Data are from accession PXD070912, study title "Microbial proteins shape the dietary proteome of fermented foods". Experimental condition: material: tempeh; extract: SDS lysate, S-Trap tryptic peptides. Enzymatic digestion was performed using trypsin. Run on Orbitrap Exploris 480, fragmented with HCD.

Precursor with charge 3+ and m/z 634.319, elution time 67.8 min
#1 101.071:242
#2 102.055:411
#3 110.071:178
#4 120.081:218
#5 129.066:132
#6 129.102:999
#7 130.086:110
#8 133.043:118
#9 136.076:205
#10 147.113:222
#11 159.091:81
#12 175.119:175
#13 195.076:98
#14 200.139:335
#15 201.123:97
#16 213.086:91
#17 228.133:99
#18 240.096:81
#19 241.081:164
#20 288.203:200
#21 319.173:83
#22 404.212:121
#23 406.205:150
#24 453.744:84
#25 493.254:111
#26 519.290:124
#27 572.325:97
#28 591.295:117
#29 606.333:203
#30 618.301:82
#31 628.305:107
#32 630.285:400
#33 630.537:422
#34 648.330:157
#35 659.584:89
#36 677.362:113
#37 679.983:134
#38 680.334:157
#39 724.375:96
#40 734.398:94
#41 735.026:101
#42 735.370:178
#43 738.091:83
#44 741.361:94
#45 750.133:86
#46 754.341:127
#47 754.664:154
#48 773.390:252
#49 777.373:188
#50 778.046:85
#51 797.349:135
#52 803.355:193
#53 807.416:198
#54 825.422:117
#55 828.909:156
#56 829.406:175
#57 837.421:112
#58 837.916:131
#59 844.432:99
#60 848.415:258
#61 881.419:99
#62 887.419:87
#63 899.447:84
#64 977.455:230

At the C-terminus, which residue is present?
The residue is arginine (R).

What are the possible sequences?
AHSLPFATVEAEEISGSR (prob. 99%)

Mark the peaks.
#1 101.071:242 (n/a)
#2 102.055:411 (immonium E)
#3 110.071:178 (immonium H)
#4 120.081:218 (immonium F)
#5 129.066:132 (n/a)
#6 129.102:999 (n/a)
#7 130.086:110 (n/a)
#8 133.043:118 (n/a)
#9 136.076:205 (n/a)
#10 147.113:222 (n/a)
#11 159.091:81 (n/a)
#12 175.119:175 (y(1))
#13 195.076:98 (n/a)
#14 200.139:335 (n/a)
#15 201.123:97 (n/a)
#16 213.086:91 (n/a)
#17 228.133:99 (n/a)
#18 240.096:81 (n/a)
#19 241.081:164 (n/a)
#20 288.203:200 (n/a)
#21 319.173:83 (y(3))
#22 404.212:121 (b(8)-H2O++)
#23 406.205:150 (y(4))
#24 453.744:84 (b(9)-H2O++)
#25 493.254:111 (n/a)
#26 519.290:124 (y(5))
#27 572.325:97 (n/a)
#28 591.295:117 (n/a)
#29 606.333:203 (n/a)
#30 618.301:82 (b(12)-H2O++)
#31 628.305:107 (n/a)
#32 630.285:400 (n/a)
#33 630.537:422 (n/a)
#34 648.330:157 (y(6))
#35 659.584:89 (n/a)
#36 677.362:113 (n/a)
#37 679.983:134 (n/a)
#38 680.334:157 (n/a)
#39 724.375:96 (b(7))
#40 734.398:94 (n/a)
#41 735.026:101 (n/a)
#42 735.370:178 (n/a)
#43 738.091:83 (n/a)
#44 741.361:94 (n/a)
#45 750.133:86 (n/a)
#46 754.341:127 (n/a)
#47 754.664:154 (n/a)
#48 773.390:252 (n/a)
#49 777.373:188 (y(7))
#50 778.046:85 (n/a)
#51 797.349:135 (n/a)
#52 803.355:193 (n/a)
#53 807.416:198 (b(8)-H2O)
#54 825.422:117 (b(8))
#55 828.909:156 (n/a)
#56 829.406:175 (n/a)
#57 837.421:112 (n/a)
#58 837.916:131 (y(16)-H2O++)
#59 844.432:99 (n/a)
#60 848.415:258 (y(8))
#61 881.419:99 (n/a)
#62 887.419:87 (n/a)
#63 899.447:84 (n/a)
#64 977.455:230 (y(9))

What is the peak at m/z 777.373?
m/z 777.373 is due to y(7), that is, the last 7 residues (EEISGSR), charge 1+.

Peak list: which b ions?
b7 and b8.